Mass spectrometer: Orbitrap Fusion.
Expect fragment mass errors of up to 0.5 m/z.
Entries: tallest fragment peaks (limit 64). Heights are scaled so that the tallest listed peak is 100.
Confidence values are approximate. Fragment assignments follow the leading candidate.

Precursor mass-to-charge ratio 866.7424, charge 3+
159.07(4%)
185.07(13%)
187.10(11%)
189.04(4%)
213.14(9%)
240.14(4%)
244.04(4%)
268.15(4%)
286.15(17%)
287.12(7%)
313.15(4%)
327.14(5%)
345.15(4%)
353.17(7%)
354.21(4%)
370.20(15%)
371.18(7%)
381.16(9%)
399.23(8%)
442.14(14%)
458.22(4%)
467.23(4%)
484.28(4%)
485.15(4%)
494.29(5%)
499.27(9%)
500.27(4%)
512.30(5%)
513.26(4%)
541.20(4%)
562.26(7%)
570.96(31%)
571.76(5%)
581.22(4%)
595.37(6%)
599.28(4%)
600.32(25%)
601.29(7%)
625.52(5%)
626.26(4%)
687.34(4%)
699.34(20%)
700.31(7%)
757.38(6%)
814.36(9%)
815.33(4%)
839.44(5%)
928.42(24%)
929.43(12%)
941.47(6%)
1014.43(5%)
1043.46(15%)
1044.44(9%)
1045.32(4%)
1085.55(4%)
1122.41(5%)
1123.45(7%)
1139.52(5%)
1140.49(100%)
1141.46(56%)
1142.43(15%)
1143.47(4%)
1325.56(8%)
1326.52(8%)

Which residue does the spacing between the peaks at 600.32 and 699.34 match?
Observed difference: 99.02. Matching residue: valine (V). Residue mass: 99.07.

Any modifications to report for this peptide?
Yes, as follows: a heavy SILAC label on R25.

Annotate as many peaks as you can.
1140.49 [y10] | 1141.46 [y10 iso1] | 570.96 [y10++] | 600.32 [y5] | 928.42 [y8] | 699.34 [y6] | 286.15 [b3] | 1043.46 [y9] | 370.20 [y3] | 185.07 [y1] | 929.43 [y8 iso1] | 187.10 [b2] | 381.16 [b4-H2O] | 1044.44 [y9 iso1] | 499.27 [y4] | 814.36 [y7] | 399.23 [b4] | 1325.56 [y12] | 1326.52 [y12 iso1] | 353.17 [y3-NH3] | 700.31 [y6 iso1] | 1123.45 [y10-NH3] | 601.29 [y5 iso1] | 941.47 [b19-H2O++] | 595.37 [b6-H2O] | 757.38 [y14++] | 494.29 [b5-H2O] | 1122.41 [y10-H2O] | 512.30 [b5] | 839.44 [b8-NH3] | 1014.43 [b10] | 159.07 [a2] | 815.33 [y7 iso1] | 313.15 [y2] | 268.15 [b3-H2O] | 1085.55 [b11] | 500.27 [y4 iso1] | 484.28 [a5]

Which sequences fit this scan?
{"EGVILTNESAASTGQPDNDVTEGQR[Label:13C(6)15N(4)]": 0.99}

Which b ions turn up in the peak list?
b2, b3, b4, b5, b10 and b11.

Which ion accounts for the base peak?
Peak at m/z 1140.49, assigned y10: the last 10 residues (PDNDVTEGQR), charge 1+.

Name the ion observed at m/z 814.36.
m/z 814.36 is y7: the last 7 residues (DVTEGQR), charge 1+.

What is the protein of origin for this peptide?
RNA cytosine C(5)-methyltransferase NSUN2 (NSUN2, Q08J23), residues 713 to 737.